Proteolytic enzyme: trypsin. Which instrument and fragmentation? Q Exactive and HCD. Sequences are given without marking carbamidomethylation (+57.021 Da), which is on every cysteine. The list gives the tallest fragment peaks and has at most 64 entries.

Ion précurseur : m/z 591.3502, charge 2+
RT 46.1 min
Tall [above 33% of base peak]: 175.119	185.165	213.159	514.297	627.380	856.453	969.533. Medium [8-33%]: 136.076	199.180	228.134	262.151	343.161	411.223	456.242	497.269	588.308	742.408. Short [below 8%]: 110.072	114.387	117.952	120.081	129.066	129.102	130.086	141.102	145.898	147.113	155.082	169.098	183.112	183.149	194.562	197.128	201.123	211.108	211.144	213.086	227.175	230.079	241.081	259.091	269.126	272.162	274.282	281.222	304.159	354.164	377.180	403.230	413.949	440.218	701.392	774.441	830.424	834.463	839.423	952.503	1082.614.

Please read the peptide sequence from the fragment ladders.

Charge 2+ and m/z 591.3502 put the neutral mass of the precursor at 1180.686 Da.

Take water plus a proton (19.018) as the start and read the y series from the C-terminus:
y1 175.119: +156.101 = R
y2 304.159: +129.040 = E
y4 514.297: +210.138 = a mass that would fit L/I + P
y5 627.380: +113.083 = L/I
y6 742.408: +115.028 = D
y7 856.453: +114.045 = N
y8 969.533: +113.080 = L/I
y9 1082.614: +113.081 = L/I
The last y ion falls 99.08 short of MH+, which corresponds to V

From these steps alone: VLLNDL(210.138 Da)ER. L is written for L/I.

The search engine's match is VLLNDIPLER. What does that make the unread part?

PL accounts for the 210.138 gap (calc. 210.137).
Total: 1180.682 Da calculated, 1180.686 Da from the precursor.

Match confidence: 0.99
Labelled peaks: y1 = 175.119 | internal IP-28 = 183.149 | a2 = 185.165 | internal LL-28 = 199.180 | internal IP = 211.144 | b2 = 213.159 | internal LL = 227.175 | internal LN = 228.134 | internal ND = 230.079 | y2 = 304.159 | internal LND = 343.161 | internal LLND = 456.242 | y4-17 = 497.269 | y4 = 514.297 | y5 = 627.380 | y6 = 742.408 | y7-17 = 839.423 | y7 = 856.453 | y8-17 = 952.503 | y8 = 969.533 | y9 = 1082.614